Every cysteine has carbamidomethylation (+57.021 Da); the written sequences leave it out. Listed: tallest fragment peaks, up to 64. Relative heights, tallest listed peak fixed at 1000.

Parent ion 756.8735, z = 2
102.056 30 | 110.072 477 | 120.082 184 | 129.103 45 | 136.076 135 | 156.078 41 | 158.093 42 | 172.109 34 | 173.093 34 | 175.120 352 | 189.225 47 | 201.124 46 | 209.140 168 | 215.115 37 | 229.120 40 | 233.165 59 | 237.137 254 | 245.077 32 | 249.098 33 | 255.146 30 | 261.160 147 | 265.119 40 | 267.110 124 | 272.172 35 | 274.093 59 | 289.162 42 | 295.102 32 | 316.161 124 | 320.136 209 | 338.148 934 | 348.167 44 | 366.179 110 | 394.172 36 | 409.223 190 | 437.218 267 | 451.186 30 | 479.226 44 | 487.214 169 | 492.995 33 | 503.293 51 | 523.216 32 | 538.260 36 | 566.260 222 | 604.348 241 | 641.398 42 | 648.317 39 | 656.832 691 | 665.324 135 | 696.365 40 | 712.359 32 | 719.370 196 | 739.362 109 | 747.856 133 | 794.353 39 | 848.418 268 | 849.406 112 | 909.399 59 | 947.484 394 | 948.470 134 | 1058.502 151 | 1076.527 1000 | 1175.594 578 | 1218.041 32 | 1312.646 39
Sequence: AEHVEVEDTTLNR [0.99]
Molecular formula: C62H101N19O25
Calculated mass: 1511.7216 Da
Precursor mass error: +7.2 ppm
Peak labels:
102.056 30 (imm. E) | 110.072 477 (imm. H) | 120.082 184 (unassigned) | 129.103 45 (unassigned) | 136.076 135 (unassigned) | 156.078 41 (unassigned) | 158.093 42 (y1-NH3) | 172.109 34 (unassigned) | 173.093 34 (a2) | 175.120 352 (y1) | 189.225 47 (unassigned) | 201.124 46 (internal VE-CO) | 209.140 168 (internal HV-CO) | 215.115 37 (unassigned) | 229.120 40 (internal VE) | 233.165 59 (unassigned) | 237.137 254 (internal HV) | 245.077 32 (internal ED) | 249.098 33 (internal EH-H2O) | 255.146 30 (unassigned) | 261.160 147 (unassigned) | 265.119 40 (unassigned) | 267.110 124 (internal EH) | 272.172 35 (unassigned) | 274.093 59 (unassigned) | 289.162 42 (y2) | 295.102 32 (unassigned) | 316.161 124 (unassigned) | 320.136 209 (b3-H2O) | 338.148 934 (b3) | 348.167 44 (internal EHV-H2O) | 366.179 110 (internal EHV) | 394.172 36 (unassigned) | 409.223 190 (a4) | 437.218 267 (b4) | 451.186 30 (unassigned) | 479.226 44 (unassigned) | 487.214 169 (unassigned) | 492.995 33 (unassigned) | 503.293 51 (y4) | 523.216 32 (unassigned) | 538.260 36 (unassigned) | 566.260 222 (b5) | 604.348 241 (y5) | 641.398 42 (unassigned) | 648.317 39 (y11-NH3 2+) | 656.832 691 (y11 2+) | 665.324 135 (b6) | 696.365 40 (unassigned) | 712.359 32 (unassigned) | 719.370 196 (y6) | 739.362 109 (unassigned) | 747.856 133 (p-H2O 2+) | 794.353 39 (unassigned) | 848.418 268 (y7) | 849.406 112 (unassigned) | 909.399 59 (b8) | 947.484 394 (y8) | 948.470 134 (unassigned) | 1058.502 151 (y9-H2O) | 1076.527 1000 (y9) | 1175.594 578 (y10) | 1218.041 32 (unassigned) | 1312.646 39 (y11)

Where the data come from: Sample origin: Homo sapiens. The sample: method: Q Exactive, LC-MS/MS. How were the ions fragmented? By HCD.